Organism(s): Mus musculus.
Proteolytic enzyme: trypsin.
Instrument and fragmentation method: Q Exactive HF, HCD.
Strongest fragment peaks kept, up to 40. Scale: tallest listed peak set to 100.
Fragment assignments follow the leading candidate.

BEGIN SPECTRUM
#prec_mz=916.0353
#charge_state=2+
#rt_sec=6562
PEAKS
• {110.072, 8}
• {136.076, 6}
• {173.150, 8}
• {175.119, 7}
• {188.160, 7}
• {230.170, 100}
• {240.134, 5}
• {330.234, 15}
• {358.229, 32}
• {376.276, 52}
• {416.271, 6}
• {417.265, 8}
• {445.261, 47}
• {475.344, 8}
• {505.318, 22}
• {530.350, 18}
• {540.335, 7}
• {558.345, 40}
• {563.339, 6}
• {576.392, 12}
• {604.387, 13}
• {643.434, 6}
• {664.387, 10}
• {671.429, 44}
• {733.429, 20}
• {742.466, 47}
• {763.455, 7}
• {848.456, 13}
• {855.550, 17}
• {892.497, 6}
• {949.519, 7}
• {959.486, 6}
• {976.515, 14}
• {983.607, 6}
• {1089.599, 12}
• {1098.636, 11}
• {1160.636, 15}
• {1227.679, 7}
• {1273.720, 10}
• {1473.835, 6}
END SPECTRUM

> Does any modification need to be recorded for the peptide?
Yes. Modification entry: a TMT 6/10/11-plex tag on the N-terminus, deamidation on N8 and a TMT 6/10/11-plex tag on K12.

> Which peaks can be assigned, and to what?
cleaved tag at 230.170, a1 at 330.234, b1 at 358.229, y1 at 376.276, a2 at 417.265, b2 at 445.261, y2 at 505.318, a3 at 530.350, b3-H2O at 540.335, b3 at 558.345, y3 at 604.387, a4 at 643.434, b4 at 671.429, y4 at 733.429, b5 at 742.466, y5 at 848.456, b6 at 855.550, y6-NH3 at 959.486, y6 at 976.515, b7 at 983.607, y7 at 1089.599, b8 at 1098.636, y8 at 1160.636, b9 at 1227.679, y9 at 1273.720, y11 at 1473.835

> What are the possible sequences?
  (tmt)-QSILAIQN(deam)EVEK(tmt) 99%

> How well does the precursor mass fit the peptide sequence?
The theoretical value, m/z 916.0325, yields a relative error of +3.1 ppm.

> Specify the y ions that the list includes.
y1, y2, y3, y4, y5, y6, y7, y8, y9 and y11.